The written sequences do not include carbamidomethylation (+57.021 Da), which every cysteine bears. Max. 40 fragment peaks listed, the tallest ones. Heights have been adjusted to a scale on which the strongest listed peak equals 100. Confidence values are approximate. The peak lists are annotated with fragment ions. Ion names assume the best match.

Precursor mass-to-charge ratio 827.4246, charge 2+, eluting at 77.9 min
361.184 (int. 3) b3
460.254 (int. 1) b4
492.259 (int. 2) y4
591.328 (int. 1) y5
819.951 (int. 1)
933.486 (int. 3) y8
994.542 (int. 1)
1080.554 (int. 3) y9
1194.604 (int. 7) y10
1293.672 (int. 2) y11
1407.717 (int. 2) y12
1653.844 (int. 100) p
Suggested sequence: VFNVNFNDIVSMVR
Certainty: confident
Calculated monoisotopic mass: 1652.8345 Da
Mass error: +0.1 ppm
Matched intensity: 98%
Backbone bonds with an ion: 7 of 13
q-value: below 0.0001
Source protein: Elongation factor 2 (fusA, A0A1N5VJN9)
Taxon: Cuniculiplasma divulgatum

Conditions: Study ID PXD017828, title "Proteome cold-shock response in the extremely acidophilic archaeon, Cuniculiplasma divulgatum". Organism(s): Cuniculiplasma divulgatum. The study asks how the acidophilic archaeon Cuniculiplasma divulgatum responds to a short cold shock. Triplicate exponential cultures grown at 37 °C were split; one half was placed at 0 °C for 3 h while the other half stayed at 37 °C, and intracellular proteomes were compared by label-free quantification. Sample conditions: strain: S5 (JCM 30642T); material: cells; medium: modified DSMZ medium 88. Cleavage enzyme: trypsin.